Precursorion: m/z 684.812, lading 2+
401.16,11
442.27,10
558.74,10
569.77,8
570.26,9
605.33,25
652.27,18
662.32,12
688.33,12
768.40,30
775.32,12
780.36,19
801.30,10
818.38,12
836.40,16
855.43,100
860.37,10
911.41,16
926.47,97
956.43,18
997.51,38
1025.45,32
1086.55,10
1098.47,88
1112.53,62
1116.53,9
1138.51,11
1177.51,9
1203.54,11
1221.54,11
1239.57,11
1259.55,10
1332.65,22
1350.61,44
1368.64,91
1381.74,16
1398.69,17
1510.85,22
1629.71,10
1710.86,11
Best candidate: ETINMKHFDSF
Match confidence: 99%
Alternative assignments: none found
Modified residues: none | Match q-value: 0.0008 | Stretches of unproven order: H7-D9
Fragment ions: 558.74 is b9^2; 569.77 is y9^2; 652.27 is y5; 780.36 is y6; 836.40 is b7-H2O; 911.41 is y7; 1025.45 is y8; 1098.47 is b9-H2O; 1116.53 is b9; 1138.51 is y9; 1203.54 is b10; 1221.54 is y10-H2O; 1239.57 is y10

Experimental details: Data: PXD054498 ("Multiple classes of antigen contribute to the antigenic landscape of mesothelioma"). Organism of origin: Homo sapiens. Sample details: material: pleural effusion cells; clinical group: epithelioid malignant pleural mesothelioma; extract: HLA class I peptides (W6/32 immunoprecipitation). The peptides went into the measurement without being digested by a protease. Instrument = Bruker Daltonics timsTOF series.